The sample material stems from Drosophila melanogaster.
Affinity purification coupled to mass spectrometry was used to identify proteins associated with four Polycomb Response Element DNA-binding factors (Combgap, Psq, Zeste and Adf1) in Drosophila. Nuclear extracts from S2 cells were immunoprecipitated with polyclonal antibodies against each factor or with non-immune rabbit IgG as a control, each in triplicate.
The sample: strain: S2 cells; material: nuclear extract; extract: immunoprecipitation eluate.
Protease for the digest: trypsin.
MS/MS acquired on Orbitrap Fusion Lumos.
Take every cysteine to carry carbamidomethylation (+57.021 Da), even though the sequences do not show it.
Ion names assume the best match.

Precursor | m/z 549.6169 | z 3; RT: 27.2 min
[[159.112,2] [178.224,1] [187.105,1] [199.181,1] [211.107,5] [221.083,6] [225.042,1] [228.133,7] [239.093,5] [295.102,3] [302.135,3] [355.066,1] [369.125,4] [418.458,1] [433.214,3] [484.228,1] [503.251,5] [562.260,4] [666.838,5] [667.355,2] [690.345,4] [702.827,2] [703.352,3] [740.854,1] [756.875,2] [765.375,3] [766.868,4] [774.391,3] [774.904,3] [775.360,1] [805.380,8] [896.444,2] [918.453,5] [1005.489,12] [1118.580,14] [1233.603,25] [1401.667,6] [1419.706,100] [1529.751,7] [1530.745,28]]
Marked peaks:
433.21	y4+
562.26	y5+ +E
690.35	y6+ +K
805.38	y7+ +D
918.45	y8+ +L
1005.49	y9+ +S
503.25	y9++
1118.58	y10+ +L
1233.60	y11+ +D
666.84	y12++ +V
1419.71	y13+ +S
774.39	y14++ +Q
228.13	b2+ +VQ
1529.75	y14-H2O+
1530.75	y14-NH3+
765.38	y14-H2O++
211.11	b2-NH3+
302.14	int. SVD
Call: VQSVDLSLDKEGNSR (confidence 99%)
Mods: none; Chemical formula: C67H115N21O27; Monoisotopic mass: 1645.8271 Da; Precursor mass error: +1.1 ppm; Bond coverage: 11 of 14; Protein: FI21236p1 (rump, Q9VHC7); Protein positions: 258-272; Precursor neutral mass: 1645.829 Da